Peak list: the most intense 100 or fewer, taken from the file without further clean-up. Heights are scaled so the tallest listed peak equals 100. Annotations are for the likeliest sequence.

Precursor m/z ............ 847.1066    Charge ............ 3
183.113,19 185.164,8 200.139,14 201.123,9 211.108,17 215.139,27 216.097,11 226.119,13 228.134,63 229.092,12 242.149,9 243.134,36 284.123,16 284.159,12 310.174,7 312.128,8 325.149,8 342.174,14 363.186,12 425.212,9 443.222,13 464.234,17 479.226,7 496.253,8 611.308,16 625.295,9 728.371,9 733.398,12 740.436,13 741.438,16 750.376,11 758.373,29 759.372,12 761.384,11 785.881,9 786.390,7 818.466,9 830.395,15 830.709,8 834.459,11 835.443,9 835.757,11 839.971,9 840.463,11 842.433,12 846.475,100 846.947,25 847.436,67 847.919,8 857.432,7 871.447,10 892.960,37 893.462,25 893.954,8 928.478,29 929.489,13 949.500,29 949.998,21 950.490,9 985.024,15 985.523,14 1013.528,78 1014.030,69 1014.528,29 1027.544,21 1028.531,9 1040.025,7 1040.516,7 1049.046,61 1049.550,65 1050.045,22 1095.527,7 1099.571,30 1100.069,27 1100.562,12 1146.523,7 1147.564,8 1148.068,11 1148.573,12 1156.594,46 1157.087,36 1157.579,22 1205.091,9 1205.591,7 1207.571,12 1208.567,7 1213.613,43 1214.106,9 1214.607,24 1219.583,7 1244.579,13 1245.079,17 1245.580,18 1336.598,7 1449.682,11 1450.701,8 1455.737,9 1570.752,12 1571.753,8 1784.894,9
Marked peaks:
363.186  y3+ +SEK
464.234  y4+ +T
611.308  y5+ +F
758.373  y6+ +F
871.447  y7+ +I
928.478  y8+ +G
1027.544  y9+ +V
1156.594  y10+ +E
1213.613  y11+ +G
1455.737  y13+ +NK
728.371  y13++
1570.752  y14+ +D
785.881  y14++
842.433  y15++ +L
1784.894  y16+ +T
892.960  y16++
949.500  y17++ +I
985.024  y18++ +A
1013.528  y19++ +G
1049.046  y20++ +A
1099.571  y21++ +T
228.134  b2+ +LN
342.174  b3+ +N
443.222  b4+ +T
1040.025  y20-H2O++
1147.564  y22-H2O++
1205.091  y23-NH3++
211.108  b2-NH3+
325.149  b3-NH3+
425.212  b4-H2O+
496.253  b5-H2O+
625.295  b7-NH3+
200.139  a2+
215.139  IT internal
216.097  NT internal
229.092  NN internal
242.149  GAI internal
759.372  y6+ 13C
893.462  y16++ 13C
929.489  y8+ 13C
949.998  y17++ 13C
985.523  y18++ 13C
1014.030  y19++ 13C
1014.528  y19++ 13C2
1049.550  y20++ 13C
1050.045  y20++ 13C2
1100.069  y21++ 13C
1100.562  y21++ 13C2
1148.068  y22-H2O++ 13C
1148.573  y22-H2O++ 13C2
1205.591  y23-NH3++ 13C
1214.607  y11+ 13C
1571.753  y14+ 13C
Best match: LNNTAGAITLDNKGEVGIFFTSEK
Certainty: 99%
Also possible: n/a
PTMs: none | Elemental formula: C112H179N29O38 | Monoisotopic mass: 2538.2966 Da | Bond coverage: 19 of 23 | Protein: Uncharacterized protein (PSYICH_LOCUS11277, A0A9P0D297) | Neutral mass: 2538.298 Da | Order not fixed by the main ion series: L1-N2, N12-K13, S22-K24

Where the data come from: Species sampled: Psylliodes chrysocephalus. Sample conditions: material: whole body, adult females (pool of 4). The proteins underwent trypsin digestion. Mass spectrometer Q Exactive, fragmentation HCD.